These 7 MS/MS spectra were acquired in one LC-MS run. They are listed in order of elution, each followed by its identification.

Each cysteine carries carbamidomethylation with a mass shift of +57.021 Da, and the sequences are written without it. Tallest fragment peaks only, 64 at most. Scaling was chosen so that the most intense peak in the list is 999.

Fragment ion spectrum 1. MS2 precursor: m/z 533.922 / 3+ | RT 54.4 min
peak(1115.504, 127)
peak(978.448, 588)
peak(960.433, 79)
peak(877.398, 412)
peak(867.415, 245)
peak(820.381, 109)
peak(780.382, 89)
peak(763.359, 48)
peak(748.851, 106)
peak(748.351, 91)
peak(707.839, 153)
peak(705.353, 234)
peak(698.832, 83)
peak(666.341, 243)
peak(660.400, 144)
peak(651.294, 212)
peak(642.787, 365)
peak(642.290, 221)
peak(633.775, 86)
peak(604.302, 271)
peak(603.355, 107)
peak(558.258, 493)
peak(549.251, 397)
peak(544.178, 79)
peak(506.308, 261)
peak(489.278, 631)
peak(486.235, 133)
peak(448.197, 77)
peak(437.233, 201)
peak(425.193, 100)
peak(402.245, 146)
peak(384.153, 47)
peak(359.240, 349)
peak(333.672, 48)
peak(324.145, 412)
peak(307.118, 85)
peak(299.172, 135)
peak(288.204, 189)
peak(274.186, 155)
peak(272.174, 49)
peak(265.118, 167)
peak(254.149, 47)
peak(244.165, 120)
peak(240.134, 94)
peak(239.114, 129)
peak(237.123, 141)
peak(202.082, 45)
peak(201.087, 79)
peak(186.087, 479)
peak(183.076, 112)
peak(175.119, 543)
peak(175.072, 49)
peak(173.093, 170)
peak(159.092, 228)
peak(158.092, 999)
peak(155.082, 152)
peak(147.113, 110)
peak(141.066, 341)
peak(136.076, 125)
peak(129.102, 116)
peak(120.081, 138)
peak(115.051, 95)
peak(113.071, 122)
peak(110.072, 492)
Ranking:
  NALWHTGDTDSQVR [very strong]
Measured neutral mass: 1598.744 Da; Order not fixed by the main ion series: N1-A2
Ions assigned: {"y1": 175.119, "y2": 274.186, "y3": 402.245, "y4": 489.278, "y5": 604.302, "y6": 705.353, "y7": 820.381, "y8": 877.398, "y9": 978.448, "y10": 1115.504, "y10^2": 558.258, "y11^2": 651.294, "y12^2": 707.839, "b2": 186.087, "b3": 299.172, "b7": 780.382, "y9-H2O": 960.433, "y10-H2O^2": 549.251, "y11-H2O^2": 642.290, "y11-NH3^2": 642.787, "y12-H2O^2": 698.832, "b7-NH3": 763.359, "a2": 158.092, "HT internal": 239.114, "WH internal": 324.145, "WHT internal": 425.193, "LWH internal": 437.233, "imm H": 110.072, "imm W": 159.092}

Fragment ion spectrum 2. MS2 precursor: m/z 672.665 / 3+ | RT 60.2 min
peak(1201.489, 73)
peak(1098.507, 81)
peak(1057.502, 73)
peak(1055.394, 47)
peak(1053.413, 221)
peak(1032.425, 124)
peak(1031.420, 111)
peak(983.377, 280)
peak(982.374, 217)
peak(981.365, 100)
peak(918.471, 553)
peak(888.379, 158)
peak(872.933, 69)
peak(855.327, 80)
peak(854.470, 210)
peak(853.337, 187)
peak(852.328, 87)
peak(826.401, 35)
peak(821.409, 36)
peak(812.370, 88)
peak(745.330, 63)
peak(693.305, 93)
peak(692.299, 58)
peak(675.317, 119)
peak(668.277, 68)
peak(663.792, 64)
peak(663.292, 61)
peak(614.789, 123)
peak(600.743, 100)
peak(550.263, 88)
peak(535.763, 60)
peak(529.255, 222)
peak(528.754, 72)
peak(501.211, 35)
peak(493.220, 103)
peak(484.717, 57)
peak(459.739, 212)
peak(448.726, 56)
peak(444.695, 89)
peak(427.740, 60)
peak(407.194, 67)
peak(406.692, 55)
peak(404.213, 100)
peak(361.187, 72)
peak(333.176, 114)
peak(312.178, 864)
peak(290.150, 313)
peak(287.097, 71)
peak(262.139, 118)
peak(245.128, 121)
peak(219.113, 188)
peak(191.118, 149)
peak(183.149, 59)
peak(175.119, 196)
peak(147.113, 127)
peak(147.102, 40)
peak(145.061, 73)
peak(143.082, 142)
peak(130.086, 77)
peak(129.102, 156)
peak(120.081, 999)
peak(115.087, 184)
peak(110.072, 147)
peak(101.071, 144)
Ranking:
  SGQSEDRQPLPGQQM[Oxidation]TLK [strong]
Measured neutral mass: 2014.973 Da; Order not fixed by the main ion series: S1-G2, Q3-Q8, P11-L17
Ions assigned: {"y1": 147.113, "y8": 918.471, "y8^2": 459.739, "b2": 145.061, "b8": 888.379, "b8^2": 444.695, "b9^2": 493.220, "b10": 1098.507, "y1-H2O": 129.102, "y1-NH3": 130.086, "y8-CH4SO": 854.470, "y8-CH4SO^2": 427.740, "imm Q": 101.071}
Probably mixed in: AAFAECCQAADK, 2+, precursor 671.28. Ions: b2 143.082, y2 262.139, b3 290.150, y3 333.176, b4 361.187, y4 404.213, y6 692.299, y7 852.328

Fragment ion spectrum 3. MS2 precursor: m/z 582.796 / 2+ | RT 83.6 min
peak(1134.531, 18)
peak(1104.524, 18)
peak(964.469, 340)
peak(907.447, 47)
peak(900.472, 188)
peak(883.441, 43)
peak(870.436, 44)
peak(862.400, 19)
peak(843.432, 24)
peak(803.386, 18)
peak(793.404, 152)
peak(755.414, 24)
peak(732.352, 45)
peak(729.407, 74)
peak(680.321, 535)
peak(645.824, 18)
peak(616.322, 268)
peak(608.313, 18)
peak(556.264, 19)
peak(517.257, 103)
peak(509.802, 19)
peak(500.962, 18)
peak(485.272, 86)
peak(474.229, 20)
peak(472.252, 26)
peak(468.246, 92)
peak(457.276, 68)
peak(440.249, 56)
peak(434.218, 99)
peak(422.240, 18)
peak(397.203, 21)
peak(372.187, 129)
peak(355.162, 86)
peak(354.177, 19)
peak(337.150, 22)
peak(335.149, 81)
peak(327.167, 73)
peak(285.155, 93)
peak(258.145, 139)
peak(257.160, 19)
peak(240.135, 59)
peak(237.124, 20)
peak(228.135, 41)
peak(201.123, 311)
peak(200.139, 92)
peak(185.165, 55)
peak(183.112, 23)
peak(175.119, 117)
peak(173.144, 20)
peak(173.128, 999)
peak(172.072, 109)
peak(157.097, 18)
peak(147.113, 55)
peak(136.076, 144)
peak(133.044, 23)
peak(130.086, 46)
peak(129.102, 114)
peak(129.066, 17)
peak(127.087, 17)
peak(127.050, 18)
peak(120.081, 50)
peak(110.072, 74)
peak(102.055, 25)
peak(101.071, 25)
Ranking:
  SLGNIVM[Oxidation]VCR [very strong]
Measured neutral mass: 1163.577 Da; Order not fixed by the main ion series: S1-L2, V6-M7
Ions assigned: {"y1": 175.119, "y2": 335.149, "y3": 434.218, "y5": 680.321, "y6": 793.404, "y6^2": 397.203, "y7": 907.447, "y8": 964.469, "b2": 201.123, "b3": 258.145, "b4": 372.187, "b5": 485.272, "y4-CH4SO": 517.257, "y5-CH4SO": 616.322, "y6-CH4SO": 729.407, "y8-CH4SO": 900.472, "y8-NH3^2": 474.229, "b2-H2O": 183.112, "b3-H2O": 240.135, "b4-H2O": 354.177, "b4-NH3": 355.162, "b5-NH3": 468.246, "a2": 173.128, "a5": 457.276, "GN internal": 172.072, "NI-CO internal": 200.139, "NI internal": 228.135, "LGN internal": 285.155, "imm C(cam)": 133.044}

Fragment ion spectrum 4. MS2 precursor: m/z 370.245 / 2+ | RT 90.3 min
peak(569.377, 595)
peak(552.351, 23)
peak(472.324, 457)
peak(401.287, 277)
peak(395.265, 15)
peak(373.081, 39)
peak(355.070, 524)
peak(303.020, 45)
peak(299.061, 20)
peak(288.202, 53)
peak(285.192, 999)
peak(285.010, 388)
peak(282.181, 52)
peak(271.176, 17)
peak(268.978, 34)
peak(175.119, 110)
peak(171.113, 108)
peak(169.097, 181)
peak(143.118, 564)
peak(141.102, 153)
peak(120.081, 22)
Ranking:
  GLPALLR [very strong]
Measured neutral mass: 738.475 Da; Order not fixed by the main ion series: G1-L2
Ions assigned: {"y1": 175.119, "y2": 288.202, "y3": 401.287, "y4": 472.324, "y5": 569.377, "y5^2": 285.192, "b2": 171.113, "y2-NH3": 271.176, "y5-NH3": 552.351, "a2": 143.118, "PA-CO internal": 141.102, "PA internal": 169.097, "LPA internal": 282.181, "LPAL internal": 395.265}

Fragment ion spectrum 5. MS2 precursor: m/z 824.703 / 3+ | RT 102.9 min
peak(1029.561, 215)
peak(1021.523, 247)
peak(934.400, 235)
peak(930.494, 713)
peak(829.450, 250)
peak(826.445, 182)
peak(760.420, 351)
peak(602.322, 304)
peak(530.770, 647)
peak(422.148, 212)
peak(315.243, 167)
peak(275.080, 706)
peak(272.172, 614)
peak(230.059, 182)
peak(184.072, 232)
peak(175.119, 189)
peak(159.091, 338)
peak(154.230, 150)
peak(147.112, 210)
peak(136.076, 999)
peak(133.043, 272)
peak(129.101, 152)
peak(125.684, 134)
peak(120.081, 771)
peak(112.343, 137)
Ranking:
  CNFYDNKDPECVTNLQEVAR [strong]
Measured neutral mass: 2471.087 Da; Order not fixed by the main ion series: C1-N2, Y4-C11, N14-L15, Q16-A19
Ions assigned: {"y1": 175.119, "y5": 602.322, "y7": 829.450, "y8": 930.494, "y9": 1029.561, "b2": 275.080, "b3": 422.148, "a1": 133.043, "imm F": 120.081, "imm Y": 136.076}

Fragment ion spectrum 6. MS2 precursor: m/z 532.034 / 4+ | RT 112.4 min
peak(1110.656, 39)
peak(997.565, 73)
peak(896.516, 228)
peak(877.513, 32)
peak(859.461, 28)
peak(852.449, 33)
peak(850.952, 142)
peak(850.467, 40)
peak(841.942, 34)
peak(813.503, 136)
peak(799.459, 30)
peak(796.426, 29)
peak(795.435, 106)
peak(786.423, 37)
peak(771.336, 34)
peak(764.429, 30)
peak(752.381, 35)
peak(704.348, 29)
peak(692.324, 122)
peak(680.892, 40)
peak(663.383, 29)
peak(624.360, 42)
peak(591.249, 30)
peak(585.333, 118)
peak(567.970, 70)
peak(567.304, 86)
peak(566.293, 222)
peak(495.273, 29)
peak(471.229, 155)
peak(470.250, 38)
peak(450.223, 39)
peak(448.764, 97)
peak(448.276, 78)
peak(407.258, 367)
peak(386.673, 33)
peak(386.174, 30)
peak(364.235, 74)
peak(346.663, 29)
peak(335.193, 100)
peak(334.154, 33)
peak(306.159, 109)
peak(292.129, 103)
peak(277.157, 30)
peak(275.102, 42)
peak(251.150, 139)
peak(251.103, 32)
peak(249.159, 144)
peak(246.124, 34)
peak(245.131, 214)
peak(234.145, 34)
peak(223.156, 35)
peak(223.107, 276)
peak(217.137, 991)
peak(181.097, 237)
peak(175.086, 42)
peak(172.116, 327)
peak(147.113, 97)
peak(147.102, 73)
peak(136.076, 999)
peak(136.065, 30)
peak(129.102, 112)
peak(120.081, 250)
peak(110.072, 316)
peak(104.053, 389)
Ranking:
  MLYQNDLHLTPTLHLTSK [very strong]
Measured neutral mass: 2124.107 Da; Order not fixed by the main ion series: M1-L2, N5-D6, T12-L13
Ions assigned: {"y1": 147.113, "y2": 234.145, "y3": 335.193, "y4": 448.276, "y5": 585.333, "y7": 799.459, "y8": 896.516, "y8^2": 448.764, "y9": 997.565, "y10": 1110.656, "y11^2": 624.360, "y12^2": 680.892, "y14^2": 795.435, "y15^2": 859.461, "b2": 245.131, "y1-H2O": 129.102, "y14-H2O^2": 786.423, "y15-H2O^2": 850.467, "y15-NH3^2": 850.952, "a2": 217.137, "LH-CO internal": 223.156, "LY-CO internal": 249.159, "LH internal": 251.150, "LY internal": 277.157, "YQ internal": 292.129, "LHL internal": 364.235, "PTLHLT internal": 663.383, "imm M": 104.053, "imm H": 110.072, "imm Y": 136.076}

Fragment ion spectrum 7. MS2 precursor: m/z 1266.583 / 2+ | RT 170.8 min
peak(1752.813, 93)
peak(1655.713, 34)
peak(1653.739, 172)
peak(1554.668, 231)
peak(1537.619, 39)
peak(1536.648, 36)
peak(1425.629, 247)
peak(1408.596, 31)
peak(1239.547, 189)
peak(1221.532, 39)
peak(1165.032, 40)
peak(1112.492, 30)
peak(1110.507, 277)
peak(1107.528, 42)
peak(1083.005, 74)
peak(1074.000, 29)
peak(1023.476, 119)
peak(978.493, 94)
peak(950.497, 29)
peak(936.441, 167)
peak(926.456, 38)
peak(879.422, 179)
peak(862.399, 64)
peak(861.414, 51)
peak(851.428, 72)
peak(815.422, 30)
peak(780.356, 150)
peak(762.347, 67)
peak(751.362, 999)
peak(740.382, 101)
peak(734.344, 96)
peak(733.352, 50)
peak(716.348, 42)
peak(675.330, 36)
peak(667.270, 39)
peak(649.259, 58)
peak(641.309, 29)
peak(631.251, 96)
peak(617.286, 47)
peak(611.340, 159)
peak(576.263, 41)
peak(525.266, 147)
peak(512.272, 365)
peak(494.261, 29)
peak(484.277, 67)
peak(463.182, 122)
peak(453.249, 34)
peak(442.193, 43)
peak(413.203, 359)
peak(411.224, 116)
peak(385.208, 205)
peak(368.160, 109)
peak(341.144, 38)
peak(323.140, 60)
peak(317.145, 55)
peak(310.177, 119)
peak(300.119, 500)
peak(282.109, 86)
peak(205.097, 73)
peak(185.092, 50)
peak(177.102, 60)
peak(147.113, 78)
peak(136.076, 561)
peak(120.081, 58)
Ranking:
  GFYPSDIVVEWESSGQPENTYK [very strong]
Measured neutral mass: 2531.151 Da; Order not fixed by the main ion series: G1-F2, P4-D6, P17-E18
Ions assigned: {"y1": 147.113, "y2": 310.177, "y3": 411.224, "y4": 525.266, "y6": 751.362, "y8": 936.441, "y9": 1023.476, "y10": 1110.507, "y11": 1239.547, "y12": 1425.629, "y13": 1554.668, "y15": 1752.813, "y19^2": 1083.005, "b2": 205.097, "b3": 368.160, "b6": 667.270, "b7": 780.356, "b8": 879.422, "b9": 978.493, "b10": 1107.528, "b15": 1653.739, "y6-H2O": 733.352, "y7-NH3": 862.399, "y11-H2O": 1221.532, "y12-NH3": 1408.596, "y13-H2O": 1536.648, "y19-H2O^2": 1074.000, "b6-H2O": 649.259, "b7-H2O": 762.347, "b8-H2O": 861.414, "a2": 177.102, "a8": 851.428, "a9": 950.497, "PS internal": 185.092, "PSD-H2O internal": 282.109, "PSD internal": 300.119, "PEN internal": 341.144, "PSDI internal": 413.203, "PENT internal": 442.193, "YPSD internal": 463.182, "PSDIV internal": 512.272, "PSDIVV internal": 611.340, "imm F": 120.081, "imm Y": 136.076}

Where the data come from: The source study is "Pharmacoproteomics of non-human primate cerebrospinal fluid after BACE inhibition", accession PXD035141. Organism(s): Macaca mulatta. Pharmacoproteomics of rhesus macaque cerebrospinal fluid after a single oral dose of the BACE inhibitor MBI-4 or vehicle, to find in vivo BACE1 substrates. CSF was sampled before dosing and at 12 and 24 h after dosing, with three animals per dose level. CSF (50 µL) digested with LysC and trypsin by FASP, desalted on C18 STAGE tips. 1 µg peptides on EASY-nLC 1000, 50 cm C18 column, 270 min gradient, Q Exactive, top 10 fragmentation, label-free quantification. Recorded for this sample: material: cerebrospinal fluid. Cleaved with trypsin. MS/MS on Q Exactive, fragmentation by HCD.